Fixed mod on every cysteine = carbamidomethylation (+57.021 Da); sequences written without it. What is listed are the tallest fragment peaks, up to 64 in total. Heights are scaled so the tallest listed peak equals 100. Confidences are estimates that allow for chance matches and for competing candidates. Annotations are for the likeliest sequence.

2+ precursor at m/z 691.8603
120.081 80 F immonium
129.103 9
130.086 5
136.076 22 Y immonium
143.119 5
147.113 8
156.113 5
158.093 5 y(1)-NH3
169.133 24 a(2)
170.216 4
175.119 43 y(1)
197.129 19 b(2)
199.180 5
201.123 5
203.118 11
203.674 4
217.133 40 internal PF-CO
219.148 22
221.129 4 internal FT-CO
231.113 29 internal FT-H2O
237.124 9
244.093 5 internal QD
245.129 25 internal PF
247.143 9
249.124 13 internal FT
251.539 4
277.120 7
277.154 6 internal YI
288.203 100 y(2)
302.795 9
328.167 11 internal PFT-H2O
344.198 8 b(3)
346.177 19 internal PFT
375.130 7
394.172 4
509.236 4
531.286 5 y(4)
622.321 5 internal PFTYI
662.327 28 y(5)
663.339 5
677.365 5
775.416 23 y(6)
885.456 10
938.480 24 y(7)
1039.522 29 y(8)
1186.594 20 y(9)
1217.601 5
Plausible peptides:
- VPFTYIMQDIR | 99%
PTMs: none; Formula: C64H99N15O17S; Monoisotopic mass: 1381.7064 Da; Error: -0.3 ppm; Matched intensity: 79%; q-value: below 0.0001; Species: Proteus mirabilis; Observed mass: 1381.706 Da; Order not shown by the fragments: V1-P2, Q8-D9

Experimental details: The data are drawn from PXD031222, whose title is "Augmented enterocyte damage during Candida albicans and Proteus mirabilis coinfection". The study's record names Candida albicans and Proteus mirabilis HI4320. Conditions of this sample: strain: HI4320; medium: KBM cell culture medium; treatment: none (unconditioned medium); time: 5 h. Digestion was done with trypsin. These spectra were measured on Q Exactive HF.